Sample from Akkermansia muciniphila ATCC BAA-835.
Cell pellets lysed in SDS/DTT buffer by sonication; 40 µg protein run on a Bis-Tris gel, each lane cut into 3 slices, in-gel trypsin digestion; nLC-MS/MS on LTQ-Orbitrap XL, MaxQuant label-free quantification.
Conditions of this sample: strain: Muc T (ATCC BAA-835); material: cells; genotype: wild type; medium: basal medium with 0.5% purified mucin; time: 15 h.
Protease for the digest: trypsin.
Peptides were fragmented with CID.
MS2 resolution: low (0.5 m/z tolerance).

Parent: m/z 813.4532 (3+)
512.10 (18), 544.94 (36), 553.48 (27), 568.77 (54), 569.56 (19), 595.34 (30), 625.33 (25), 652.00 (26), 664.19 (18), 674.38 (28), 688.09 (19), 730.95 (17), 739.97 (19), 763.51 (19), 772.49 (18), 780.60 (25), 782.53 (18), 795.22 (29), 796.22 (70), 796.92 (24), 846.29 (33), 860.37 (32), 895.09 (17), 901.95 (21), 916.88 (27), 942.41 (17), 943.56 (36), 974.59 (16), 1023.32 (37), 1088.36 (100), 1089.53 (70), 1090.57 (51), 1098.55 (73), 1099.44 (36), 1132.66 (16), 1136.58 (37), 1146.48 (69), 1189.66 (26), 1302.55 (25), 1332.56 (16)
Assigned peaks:
y9 1088.36
y9++ 544.94
y10 1189.66
y10++ 595.34
y11 1302.55
y11++ 652.00
y16++ 943.56
b5 553.48
b7 780.60
b9 1023.32
b9++ 512.10
b10 1136.58
b10++ 568.77
b11++ 625.33
b20++ 1146.48
y8-NH3 974.59
y20-H2O++ 1132.66
y13-H2O++ or b7-NH3 763.51
y9 isotope 1089.53
Peptide: RIPADQVDQLLTPIFDREAIK - 99%
Modifications: none; Chemical formula: C109H180N30O33; Theoretical neutral mass: 2437.3329 Da; Share of listed intensity explained: 53%; Backbone bonds with an ion: 7 of 20; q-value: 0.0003; From protein: Pyruvate, phosphate dikinase (Amuc_1974, B2UNS1); Residues: 391-411; Taxon: Akkermansia muciniphila; Residues the ladder does not order: R1-D5, Q6-V7, D8-Q9, P13-I20